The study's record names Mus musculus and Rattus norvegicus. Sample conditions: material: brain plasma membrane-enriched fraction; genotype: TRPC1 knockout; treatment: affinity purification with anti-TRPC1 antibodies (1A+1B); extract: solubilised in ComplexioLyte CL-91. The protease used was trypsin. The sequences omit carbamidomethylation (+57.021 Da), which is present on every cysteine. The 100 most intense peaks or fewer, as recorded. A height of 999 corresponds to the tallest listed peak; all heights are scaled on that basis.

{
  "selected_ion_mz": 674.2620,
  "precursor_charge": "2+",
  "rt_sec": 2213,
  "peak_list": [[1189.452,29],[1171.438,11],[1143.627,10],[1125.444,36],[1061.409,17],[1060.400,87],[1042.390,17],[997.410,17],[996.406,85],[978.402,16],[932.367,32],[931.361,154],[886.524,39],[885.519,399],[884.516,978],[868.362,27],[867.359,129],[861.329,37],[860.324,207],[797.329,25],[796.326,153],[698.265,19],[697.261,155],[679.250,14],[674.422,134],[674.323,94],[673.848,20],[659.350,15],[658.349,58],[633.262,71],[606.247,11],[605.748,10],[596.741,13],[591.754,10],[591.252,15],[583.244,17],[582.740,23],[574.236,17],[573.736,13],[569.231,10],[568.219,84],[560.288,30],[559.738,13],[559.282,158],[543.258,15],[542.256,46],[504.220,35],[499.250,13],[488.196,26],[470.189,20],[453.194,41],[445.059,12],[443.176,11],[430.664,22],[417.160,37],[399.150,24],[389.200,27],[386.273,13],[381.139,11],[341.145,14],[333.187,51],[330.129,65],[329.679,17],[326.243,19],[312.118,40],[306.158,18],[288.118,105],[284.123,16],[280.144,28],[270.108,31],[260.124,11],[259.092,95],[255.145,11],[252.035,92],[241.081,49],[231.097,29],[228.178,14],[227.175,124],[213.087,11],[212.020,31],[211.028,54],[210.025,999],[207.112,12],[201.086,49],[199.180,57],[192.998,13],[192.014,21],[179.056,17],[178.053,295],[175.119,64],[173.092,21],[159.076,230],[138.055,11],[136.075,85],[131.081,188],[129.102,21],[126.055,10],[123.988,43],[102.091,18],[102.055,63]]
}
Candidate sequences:
1. SAEEAYEDM(+15.99)MR [about even]
2. SAEEAYEDMM(+15.99)R [about even]
Fragment annotation for the leading candidate: 175.12 y1+; 306.16 y2+; 453.19 y3+; 568.22 y4+; 697.26 y5+; 860.32 y6+; 430.66 y6++; 931.36 y7+; 1060.40 y8+; 1189.45 y9+; 159.08 b2+; 288.12 b3+; 417.16 b4+; 488.20 b5+; 389.20 y3-CH4SO+; 504.22 y4-CH4SO+; 633.26 y5-CH4SO+; 679.25 y5-H2O+; 796.33 y6-CH4SO+; 867.36 y7-CH4SO+; 996.41 y8-CH4SO+; 1125.44 y9-CH4SO+; 1171.44 y9-H2O+; 270.11 b3-H2O+; 399.15 b4-H2O+; 470.19 b5-H2O+; 131.08 a2+; 260.12 a3+; 312.12 internal AEE-H2O; 330.13 internal AEE; 102.06 imm E; 136.08 imm Y; 569.23 y4+ M+1; 698.27 y5+ M+1; 797.33 y6-CH4SO+ M+1; 861.33 y6+ M+1; 868.36 y7-CH4SO+ M+1; 932.37 y7+ M+1; 997.41 y8-CH4SO+ M+1; 1061.41 y8+ M+1